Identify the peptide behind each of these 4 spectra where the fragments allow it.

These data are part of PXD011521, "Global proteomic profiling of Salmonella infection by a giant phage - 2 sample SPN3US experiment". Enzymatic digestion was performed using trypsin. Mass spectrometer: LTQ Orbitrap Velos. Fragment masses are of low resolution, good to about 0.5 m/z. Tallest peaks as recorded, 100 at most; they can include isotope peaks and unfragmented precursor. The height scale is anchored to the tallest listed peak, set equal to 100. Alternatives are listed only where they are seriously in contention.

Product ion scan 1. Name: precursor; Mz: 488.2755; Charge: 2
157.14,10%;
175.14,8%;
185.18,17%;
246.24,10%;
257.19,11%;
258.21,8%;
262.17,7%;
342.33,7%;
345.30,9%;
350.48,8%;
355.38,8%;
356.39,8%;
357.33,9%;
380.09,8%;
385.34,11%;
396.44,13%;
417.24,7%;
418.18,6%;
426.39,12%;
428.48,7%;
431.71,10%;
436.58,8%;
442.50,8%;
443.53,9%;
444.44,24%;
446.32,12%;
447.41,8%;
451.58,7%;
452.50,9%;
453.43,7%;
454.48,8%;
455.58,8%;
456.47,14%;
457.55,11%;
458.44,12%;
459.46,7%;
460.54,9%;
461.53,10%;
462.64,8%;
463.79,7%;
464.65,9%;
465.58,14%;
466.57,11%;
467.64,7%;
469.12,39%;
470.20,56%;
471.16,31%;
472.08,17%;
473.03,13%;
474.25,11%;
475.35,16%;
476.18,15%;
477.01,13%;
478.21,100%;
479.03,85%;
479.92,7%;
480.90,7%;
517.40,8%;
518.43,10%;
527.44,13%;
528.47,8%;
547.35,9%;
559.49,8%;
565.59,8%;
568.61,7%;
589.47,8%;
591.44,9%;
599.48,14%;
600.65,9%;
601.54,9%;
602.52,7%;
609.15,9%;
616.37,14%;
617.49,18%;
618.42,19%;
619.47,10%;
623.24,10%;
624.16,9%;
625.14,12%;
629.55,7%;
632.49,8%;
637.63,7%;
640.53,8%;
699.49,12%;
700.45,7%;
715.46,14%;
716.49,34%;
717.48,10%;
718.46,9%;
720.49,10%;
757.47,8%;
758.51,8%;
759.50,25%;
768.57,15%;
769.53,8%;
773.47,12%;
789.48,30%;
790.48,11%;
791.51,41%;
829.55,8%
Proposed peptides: unknown

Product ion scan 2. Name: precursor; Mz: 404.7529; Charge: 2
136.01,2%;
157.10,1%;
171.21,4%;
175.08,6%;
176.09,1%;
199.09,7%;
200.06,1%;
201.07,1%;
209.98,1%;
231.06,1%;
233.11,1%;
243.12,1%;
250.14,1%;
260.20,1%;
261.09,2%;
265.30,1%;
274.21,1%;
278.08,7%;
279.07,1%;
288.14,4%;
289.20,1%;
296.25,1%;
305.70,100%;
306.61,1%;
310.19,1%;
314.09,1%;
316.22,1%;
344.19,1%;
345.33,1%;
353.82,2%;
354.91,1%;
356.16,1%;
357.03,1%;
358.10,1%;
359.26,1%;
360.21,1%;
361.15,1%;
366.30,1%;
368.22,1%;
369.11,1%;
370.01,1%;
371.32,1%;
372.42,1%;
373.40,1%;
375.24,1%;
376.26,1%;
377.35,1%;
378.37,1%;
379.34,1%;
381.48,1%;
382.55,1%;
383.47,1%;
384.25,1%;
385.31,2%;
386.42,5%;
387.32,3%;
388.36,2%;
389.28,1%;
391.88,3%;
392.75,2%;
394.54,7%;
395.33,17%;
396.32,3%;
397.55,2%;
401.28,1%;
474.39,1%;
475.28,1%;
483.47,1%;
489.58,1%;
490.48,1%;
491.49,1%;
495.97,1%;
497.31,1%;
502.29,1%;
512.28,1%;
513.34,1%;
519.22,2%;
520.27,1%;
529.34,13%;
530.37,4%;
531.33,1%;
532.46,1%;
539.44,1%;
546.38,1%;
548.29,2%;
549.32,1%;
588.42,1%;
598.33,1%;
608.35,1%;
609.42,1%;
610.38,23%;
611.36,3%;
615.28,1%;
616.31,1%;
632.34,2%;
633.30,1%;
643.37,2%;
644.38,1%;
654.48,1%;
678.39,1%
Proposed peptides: unassigned

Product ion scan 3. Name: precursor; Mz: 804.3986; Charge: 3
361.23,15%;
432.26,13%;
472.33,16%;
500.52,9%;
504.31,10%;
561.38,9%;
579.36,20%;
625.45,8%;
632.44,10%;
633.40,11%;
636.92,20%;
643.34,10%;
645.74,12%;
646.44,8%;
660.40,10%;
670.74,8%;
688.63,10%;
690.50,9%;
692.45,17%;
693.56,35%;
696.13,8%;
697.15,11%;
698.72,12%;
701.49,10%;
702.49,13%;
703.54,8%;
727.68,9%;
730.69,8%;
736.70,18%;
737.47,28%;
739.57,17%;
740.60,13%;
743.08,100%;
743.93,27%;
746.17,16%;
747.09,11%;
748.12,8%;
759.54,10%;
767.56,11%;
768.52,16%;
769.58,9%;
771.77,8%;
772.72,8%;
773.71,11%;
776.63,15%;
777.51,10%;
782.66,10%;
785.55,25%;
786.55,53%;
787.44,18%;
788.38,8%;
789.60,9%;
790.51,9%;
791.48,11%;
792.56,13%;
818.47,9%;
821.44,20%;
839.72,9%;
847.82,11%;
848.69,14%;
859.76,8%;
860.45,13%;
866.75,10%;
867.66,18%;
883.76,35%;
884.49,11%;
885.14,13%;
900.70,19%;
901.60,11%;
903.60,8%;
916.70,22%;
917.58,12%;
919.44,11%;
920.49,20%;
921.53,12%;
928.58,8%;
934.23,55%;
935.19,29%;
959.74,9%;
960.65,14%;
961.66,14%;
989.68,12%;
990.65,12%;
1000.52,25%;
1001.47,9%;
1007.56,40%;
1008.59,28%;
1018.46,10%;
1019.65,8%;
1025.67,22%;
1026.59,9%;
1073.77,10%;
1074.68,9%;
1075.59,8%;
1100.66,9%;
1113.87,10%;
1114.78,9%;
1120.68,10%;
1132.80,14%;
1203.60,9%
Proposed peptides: unknown

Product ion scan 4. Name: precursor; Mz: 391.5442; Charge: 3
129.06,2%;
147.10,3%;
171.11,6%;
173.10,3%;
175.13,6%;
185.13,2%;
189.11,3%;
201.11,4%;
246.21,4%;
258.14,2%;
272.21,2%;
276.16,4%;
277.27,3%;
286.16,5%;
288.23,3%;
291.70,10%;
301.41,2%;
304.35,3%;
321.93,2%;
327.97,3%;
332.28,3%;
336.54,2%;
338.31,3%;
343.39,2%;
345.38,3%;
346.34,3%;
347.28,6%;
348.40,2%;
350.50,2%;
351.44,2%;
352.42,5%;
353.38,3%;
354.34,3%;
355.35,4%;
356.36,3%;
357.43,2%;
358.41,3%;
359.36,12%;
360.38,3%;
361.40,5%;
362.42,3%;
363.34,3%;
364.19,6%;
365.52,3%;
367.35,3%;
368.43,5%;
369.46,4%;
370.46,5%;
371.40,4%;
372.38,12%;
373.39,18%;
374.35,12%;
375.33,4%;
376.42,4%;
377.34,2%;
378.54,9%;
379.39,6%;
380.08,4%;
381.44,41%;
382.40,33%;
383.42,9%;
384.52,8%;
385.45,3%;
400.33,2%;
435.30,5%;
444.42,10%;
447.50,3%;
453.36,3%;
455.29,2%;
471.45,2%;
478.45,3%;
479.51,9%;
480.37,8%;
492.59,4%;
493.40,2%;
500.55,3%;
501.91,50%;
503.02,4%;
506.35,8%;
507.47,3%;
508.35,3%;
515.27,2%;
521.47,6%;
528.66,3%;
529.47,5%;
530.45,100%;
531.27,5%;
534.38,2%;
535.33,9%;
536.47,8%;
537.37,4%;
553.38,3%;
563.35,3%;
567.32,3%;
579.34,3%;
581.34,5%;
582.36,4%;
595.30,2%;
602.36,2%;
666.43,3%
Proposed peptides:
- LGDIATSDKPR: 90%
Modified residues: none
Formula: C49H85N15O18
Monoisotopic mass: 1171.6197 Da
Mass error: -7.6 ppm
Explained intensity: 28%
Residues the ladder does not order: I4-T6
Fragment ions: y10 2+ (530.45), y9 2+ (501.91), y8 2+ (444.42), y1 (175.13), b2 (171.11), y4 (515.27), y2 (272.21), y5 (602.36), y3 (400.33)